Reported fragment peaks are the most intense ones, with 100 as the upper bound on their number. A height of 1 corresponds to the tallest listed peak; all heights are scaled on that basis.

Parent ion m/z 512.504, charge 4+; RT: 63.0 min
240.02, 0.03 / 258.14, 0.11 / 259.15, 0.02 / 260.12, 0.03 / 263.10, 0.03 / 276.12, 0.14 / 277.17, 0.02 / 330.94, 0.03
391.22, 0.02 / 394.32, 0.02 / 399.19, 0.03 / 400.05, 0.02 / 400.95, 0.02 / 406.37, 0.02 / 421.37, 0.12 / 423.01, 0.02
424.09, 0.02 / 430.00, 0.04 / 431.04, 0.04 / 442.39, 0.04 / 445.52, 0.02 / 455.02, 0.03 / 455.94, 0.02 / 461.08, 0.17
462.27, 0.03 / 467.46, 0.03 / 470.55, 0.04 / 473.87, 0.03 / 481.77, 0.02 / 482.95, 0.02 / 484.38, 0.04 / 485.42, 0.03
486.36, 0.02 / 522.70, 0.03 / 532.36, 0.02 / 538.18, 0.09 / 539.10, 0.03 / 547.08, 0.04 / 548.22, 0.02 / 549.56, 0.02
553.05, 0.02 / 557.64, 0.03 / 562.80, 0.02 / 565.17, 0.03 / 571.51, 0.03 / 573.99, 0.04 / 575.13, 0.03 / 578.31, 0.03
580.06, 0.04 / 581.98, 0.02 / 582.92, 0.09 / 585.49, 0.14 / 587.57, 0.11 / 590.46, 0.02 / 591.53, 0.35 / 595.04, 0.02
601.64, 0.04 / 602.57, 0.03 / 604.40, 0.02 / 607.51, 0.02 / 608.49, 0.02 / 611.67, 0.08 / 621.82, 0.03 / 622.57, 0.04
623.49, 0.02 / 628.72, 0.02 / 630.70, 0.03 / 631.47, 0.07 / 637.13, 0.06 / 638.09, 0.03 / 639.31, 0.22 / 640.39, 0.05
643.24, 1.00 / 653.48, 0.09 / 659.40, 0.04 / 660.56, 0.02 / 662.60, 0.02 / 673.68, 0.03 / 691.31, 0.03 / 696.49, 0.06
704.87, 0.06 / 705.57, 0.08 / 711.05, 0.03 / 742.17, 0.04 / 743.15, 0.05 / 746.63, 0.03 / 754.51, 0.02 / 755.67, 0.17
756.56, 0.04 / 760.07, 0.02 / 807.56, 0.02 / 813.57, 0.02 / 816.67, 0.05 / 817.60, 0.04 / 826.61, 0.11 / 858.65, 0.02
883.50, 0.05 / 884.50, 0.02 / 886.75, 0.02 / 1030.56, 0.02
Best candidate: C[Propionamide]IKPNDFKFPFTFDEK (likely)
Measured neutral mass: 2045.987 Da
Fragment ions: {"y2-H2O": 258.14, "y2": 276.12, "y3": 391.22, "b10^3": 421.37, "y4": 538.18, "y4 iso1": 539.10, "b9^2": 582.92, "b14-H2O^3": 585.49, "y14^3": 587.57, "b14^3": 591.53, "y5": 639.31, "y5 iso1": 640.39, "y10^2": 653.48, "b12^2": 755.67, "y7": 883.50, "y7 iso1": 884.50, "y8": 1030.56}

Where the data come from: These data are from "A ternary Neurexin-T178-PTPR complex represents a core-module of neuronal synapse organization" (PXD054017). The study's record names Mus musculus and Rattus norvegicus. Sample conditions: material: brain membrane fraction; genotype: NRX3 knockout; treatment: affinity purification with anti-NRX3; method: Orbitrap Elite, CID top10. The protease here was trypsin. Fragmentation technique: CID. MS2 resolution: low (0.5 m/z tolerance).